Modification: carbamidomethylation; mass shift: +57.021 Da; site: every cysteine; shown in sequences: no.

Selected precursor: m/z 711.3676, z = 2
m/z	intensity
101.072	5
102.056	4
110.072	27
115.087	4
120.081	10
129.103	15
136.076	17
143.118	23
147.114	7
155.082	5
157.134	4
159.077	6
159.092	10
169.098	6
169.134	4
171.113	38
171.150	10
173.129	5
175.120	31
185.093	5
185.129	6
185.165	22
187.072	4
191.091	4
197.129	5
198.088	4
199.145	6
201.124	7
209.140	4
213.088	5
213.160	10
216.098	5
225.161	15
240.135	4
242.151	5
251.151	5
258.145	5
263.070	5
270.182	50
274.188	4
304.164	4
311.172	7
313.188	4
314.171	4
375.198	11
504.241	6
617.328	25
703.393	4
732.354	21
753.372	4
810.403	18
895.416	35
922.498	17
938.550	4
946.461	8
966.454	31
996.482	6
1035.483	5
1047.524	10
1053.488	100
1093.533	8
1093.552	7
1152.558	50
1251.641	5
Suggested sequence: GLVVSAYDIEAER [0.99]
PTMs: none; Calculated monoisotopic mass: 1420.7198 Da; Precursor error: +0.6 ppm; Matched intensity: 64%; Cleavages seen: 11 of 12; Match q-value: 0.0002; Species: Streptomyces rimosus; Neutral mass: 1420.721 Da; Residues the ladder does not order: G1-L2
Annotated peaks:
102.056: E immonium
136.076: Y immonium
143.118: a2
159.077: int(SA)
171.113: b2
171.150: int(VV-CO)
175.120: y1
185.165: int(LV-CO)
199.145: int(VV)
213.160: int(LV)
240.135: int(VSA-H2O)
258.145: int(VSA)
270.182: b3
304.164: y2
314.171: int(IEA)
375.198: y3
504.241: y4
617.328: y5
732.354: y6
895.416: y7
966.454: y8
1035.483: y9-H2O
1053.488: y9
1152.558: y10

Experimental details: Source organism: Streptomyces rimosus subsp. rimosus. The sample: material: cells. Digestion protease: trypsin. Mass spectrometer used: Q Exactive HF. Fragments with a clear isotope pattern were recalculated as singly charged ions.